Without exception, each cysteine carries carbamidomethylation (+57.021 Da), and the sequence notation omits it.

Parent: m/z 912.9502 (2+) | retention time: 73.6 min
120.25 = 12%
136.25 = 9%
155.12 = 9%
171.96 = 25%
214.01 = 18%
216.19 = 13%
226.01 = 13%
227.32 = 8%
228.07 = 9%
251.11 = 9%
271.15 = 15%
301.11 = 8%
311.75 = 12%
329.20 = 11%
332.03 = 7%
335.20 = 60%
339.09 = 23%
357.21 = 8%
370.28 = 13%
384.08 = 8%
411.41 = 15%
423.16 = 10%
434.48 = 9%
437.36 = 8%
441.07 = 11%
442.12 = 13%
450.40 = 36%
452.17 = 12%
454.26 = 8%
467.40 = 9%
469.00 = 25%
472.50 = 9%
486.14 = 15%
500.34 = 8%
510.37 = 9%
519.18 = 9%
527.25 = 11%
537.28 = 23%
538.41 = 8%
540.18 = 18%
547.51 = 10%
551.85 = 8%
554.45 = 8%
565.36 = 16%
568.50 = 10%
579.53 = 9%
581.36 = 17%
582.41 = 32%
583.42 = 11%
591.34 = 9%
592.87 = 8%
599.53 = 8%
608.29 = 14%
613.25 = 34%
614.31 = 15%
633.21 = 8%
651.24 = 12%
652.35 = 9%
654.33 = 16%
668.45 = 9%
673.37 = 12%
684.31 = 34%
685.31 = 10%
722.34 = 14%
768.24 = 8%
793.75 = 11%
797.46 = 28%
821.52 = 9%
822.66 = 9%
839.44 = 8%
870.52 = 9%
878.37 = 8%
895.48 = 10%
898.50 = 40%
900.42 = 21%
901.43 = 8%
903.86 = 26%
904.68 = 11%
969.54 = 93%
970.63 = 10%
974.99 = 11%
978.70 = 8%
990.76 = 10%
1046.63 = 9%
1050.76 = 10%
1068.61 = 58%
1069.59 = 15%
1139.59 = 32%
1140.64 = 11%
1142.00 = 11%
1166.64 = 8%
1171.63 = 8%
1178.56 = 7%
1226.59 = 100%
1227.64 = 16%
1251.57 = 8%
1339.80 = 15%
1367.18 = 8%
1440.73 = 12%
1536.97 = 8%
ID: GNVNTLSAVATLAYDCR
Confidence: very strong, 99%
Mods: only the fixed ones | Elemental formula: C76H125N23O27S | Intensity explained: 51% | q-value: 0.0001 | Observed mass: 1823.886 Da | Stretches of unproven order: G1-V3, C16-R17
Fragment ions: 136.25 immonium Y, 155.12 b2-NH3, 271.15 b3, 335.20 y2, 357.21 a4, 450.40 y3, 486.14 b5, 581.36 b6-H2O, 582.41 b6-NH3, 583.42 b6-NH3 13C, 599.53 b6, 613.25 y4, 614.31 y4 13C, 668.45 b7-H2O, 684.31 y5, 685.31 y5 13C, 797.46 y6, 839.44 b9-NH3, 898.50 y7, 903.86 precursor-H2O++, 969.54 y8, 970.63 y8 13C, 1068.61 y9, 1069.59 y9 13C, 1139.59 y10, 1140.64 y10 13C, 1226.59 y11, 1227.64 y11 13C, 1339.80 y12, 1440.73 y13, 1536.97 y14-H2O

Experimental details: The analysed material came from Methylorubrum extorquens PA1. Sample details: strain: PA1; material: bacterial cells; setting: in planta (Arabidopsis thaliana phyllosphere). For digestion, trypsin was used. For these measurements the instrument was Orbitrap Fusion and fragmentation was done by HCD. Fragments were measured at unit resolution, so match them within 0.5 m/z.